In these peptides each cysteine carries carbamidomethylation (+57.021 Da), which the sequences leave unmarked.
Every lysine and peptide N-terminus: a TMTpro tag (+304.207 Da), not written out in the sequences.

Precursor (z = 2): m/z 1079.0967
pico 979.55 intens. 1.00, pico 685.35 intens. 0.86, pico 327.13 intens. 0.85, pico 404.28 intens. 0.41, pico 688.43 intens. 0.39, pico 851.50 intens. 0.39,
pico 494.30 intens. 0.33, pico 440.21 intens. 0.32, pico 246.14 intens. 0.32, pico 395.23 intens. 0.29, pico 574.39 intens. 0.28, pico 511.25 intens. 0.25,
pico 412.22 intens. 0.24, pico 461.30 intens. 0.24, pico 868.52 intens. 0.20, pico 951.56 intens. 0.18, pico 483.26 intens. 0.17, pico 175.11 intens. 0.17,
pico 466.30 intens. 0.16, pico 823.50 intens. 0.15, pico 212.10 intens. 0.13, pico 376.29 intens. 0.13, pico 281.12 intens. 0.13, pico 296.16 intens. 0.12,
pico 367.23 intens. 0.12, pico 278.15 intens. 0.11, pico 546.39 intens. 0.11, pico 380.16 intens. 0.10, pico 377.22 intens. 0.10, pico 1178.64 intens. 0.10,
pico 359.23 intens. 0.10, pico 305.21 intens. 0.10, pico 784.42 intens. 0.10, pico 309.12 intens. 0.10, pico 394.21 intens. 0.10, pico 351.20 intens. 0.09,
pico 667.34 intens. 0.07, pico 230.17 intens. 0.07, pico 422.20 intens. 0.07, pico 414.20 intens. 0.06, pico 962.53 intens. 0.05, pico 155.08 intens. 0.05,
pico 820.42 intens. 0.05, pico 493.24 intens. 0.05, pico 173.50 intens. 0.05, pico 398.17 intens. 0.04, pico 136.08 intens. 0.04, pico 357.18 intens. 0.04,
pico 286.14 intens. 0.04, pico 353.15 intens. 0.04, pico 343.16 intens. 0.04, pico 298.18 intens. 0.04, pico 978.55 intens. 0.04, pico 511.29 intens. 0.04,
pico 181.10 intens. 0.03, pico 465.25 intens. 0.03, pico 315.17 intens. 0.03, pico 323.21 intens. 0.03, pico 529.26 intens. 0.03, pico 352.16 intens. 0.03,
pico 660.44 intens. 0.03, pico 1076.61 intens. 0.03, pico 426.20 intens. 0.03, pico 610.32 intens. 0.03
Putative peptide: VGINYQPPTVVPGGDLAR
Certainty: probable, 90%
PTMs: only the fixed ones; Elemental formula: C91[13C]7H158N24[15N]2O28; Precursor mass error: -5.8 ppm; Matched intensity: 61%; Bond coverage: 7 of 17; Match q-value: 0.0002; Protein's organism: Rattus norvegicus; Observed mass: 2156.179 Da; Residues whose order the peaks leave open: P8-R18
Ion assignments:
* 404.28 = b1
* 461.30 = b2
* 574.39 = b3
* 688.43 = b4
* 851.50 = b5
* 979.55 = b6
* 1076.61 = b7
* 962.53 = b6-NH3
* 376.29 = a1
* 546.39 = a3
* 660.44 = a4
* 823.50 = a5
* 951.56 = a6
* 155.08 = internal PG
* 212.10 = internal PGG
* 278.15 = internal PPT-H2O
* 286.14 = internal GDL
* 296.16 = internal PPT
* 298.18 = internal PTV
* 327.13 = internal PGGD
* 343.16 = internal GGDL
* 357.18 = internal GDLA
* 395.23 = internal PPTV
* 440.21 = internal PGGDL
* 494.30 = internal PPTVV
* 511.25 = internal PGGDLA
* 136.08 = Y immonium
* 305.21 = tag ion

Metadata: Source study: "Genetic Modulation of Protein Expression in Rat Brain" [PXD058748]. The sample was prepared from Rattus norvegicus. Experimental condition: material: whole brain. Proteolysis was carried out with trypsin. These are HCD spectra acquired on Orbitrap Fusion.